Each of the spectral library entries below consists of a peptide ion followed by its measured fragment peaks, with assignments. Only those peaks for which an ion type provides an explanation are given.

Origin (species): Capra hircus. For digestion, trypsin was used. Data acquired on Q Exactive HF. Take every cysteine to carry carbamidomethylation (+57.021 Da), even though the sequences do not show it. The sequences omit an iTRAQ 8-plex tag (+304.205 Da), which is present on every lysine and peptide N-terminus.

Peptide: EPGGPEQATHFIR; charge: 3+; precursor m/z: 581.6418
(101.071 11) (Q immonium)
(110.071 32) (H immonium)
(112.087 4) (R-NH3 immonium)
(127.087 13) (internal-PG-CO)
(155.081 21) (internal-PG)
(158.092 5) (y1-NH3)
(175.119 26) (y1)
(199.108 9) (internal-PE-CO)
(212.104 11) (internal-PGG)
(227.103 14) (internal-PE)
(239.114 6) (internal-TH)
(284.125 3) (internal-GPE)
(285.134 8) (internal-HF)
(286.671 8) (y4^2)
(288.204 10) (y2)
(305.211 4) (intact tag)
(310.152 6) (internal-ATH)
(337.192 5) (y5^2)
(355.163 4) (internal-PEQ)
(386.183 6) (internal-THF)
(406.259 7) (a1)
(418.250 4) (y3-NH3)
(427.733 3) (y7-H2O^2)
(434.251 100) (b1)
(570.315 5) (b3-H2O)
(572.325 14) (y4)
(588.323 8) (b3)
(627.331 7) (b4-H2O)
(645.349 31) (b4)
(673.380 14) (y5)
(744.410 19) (y6)
(854.472 3) (y7-H2O)
(855.449 7) (y7-NH3)
(871.447 4) (b6)
(872.477 16) (y7)
(983.509 6) (y8-H2O)
(1001.518 8) (y8)
Est. probability: 99%

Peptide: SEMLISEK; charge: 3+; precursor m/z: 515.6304
(102.055 13) (E immonium)
(104.053 30) (M immonium)
(189.088 13) (internal-SE-CO)
(201.123 5) (internal-IS)
(217.083 6) (internal-SE)
(392.246 13) (b1)
(451.317 48) (y1)
(493.291 10) (a2)
(503.273 14) (b2-H2O)
(521.286 95) (b2)
(562.350 6) (y2-H2O)
(580.360 10) (y2)
(624.333 27) (a3)
(652.326 100) (b3)
(667.392 35) (y3)
(737.420 14) (a4)
(765.410 33) (b4)
(780.475 6) (y4)
Est. probability: 99%

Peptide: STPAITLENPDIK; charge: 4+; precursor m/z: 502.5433
(102.055 12) (E immonium)
(305.208 15) (intact tag)
(344.182 7) (internal-TLE)
(388.743 11) (y4^2)
(392.240 29) (b1)
(451.314 100) (y1)
(465.290 8) (a2)
(475.277 38) (b2-H2O)
(493.288 57) (b2)
(564.397 41) (y2)
(633.385 15) (a4)
(661.378 61) (b4)
(679.427 14) (y3)
(746.469 5) (a5)
(774.463 15) (b5)
(776.475 16) (y4)
(857.498 18) (b6-H2O)
(875.503 10) (b6)
Est. probability: 99%

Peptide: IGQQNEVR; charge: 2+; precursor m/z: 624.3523
(101.071 13) (Q immonium)
(102.055 6) (E immonium)
(112.087 6) (R-NH3 immonium)
(158.093 15) (y1-NH3)
(175.119 71) (y1)
(186.087 8) (internal-GQ)
(243.109 6) (internal-QN)
(244.093 7) (internal-NE)
(257.162 11) (y2-NH3)
(274.188 61) (y2)
(314.147 4) (internal-GQQ)
(354.141 5) (internal-QNE-H2O)
(372.150 6) (internal-QNE)
(390.297 13) (a1)
(403.227 6) (y3)
(418.292 46) (b1)
(475.316 11) (b2)
(500.248 9) (y4-NH3)
(517.272 11) (y4)
(603.372 13) (b3)
(628.301 8) (y5-NH3)
(645.331 14) (y5)
(731.430 8) (b4)
(756.359 7) (y6-NH3)
(773.389 16) (y6)
(813.384 7) (y7-NH3)
(830.411 100) (y7)
(845.473 10) (b5)
(946.522 7) (a6)
(974.519 13) (b6)
Est. probability: 99%

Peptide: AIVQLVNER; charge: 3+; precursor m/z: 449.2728
(101.071 17) (Q immonium)
(102.055 4) (E immonium)
(112.087 4) (R-NH3 immonium)
(158.092 9) (y1-NH3)
(175.119 29) (y1)
(214.119 3) (internal-VN)
(228.134 4) (internal-VQ)
(244.094 5) (internal-NE)
(286.150 5) (y2-H2O)
(287.134 3) (y2-NH3)
(304.162 3) (y2)
(348.253 9) (a1)
(376.246 100) (b1)
(401.179 9) (y3-NH3)
(418.205 14) (y3)
(461.335 8) (a2)
(489.329 44) (b2)
(517.273 26) (y4)
(588.397 11) (b3)
(630.357 21) (y5)
(716.455 3) (b4)
(741.393 11) (y6-NH3)
(758.413 13) (y6)
(857.484 2) (y7)
Est. probability: 99%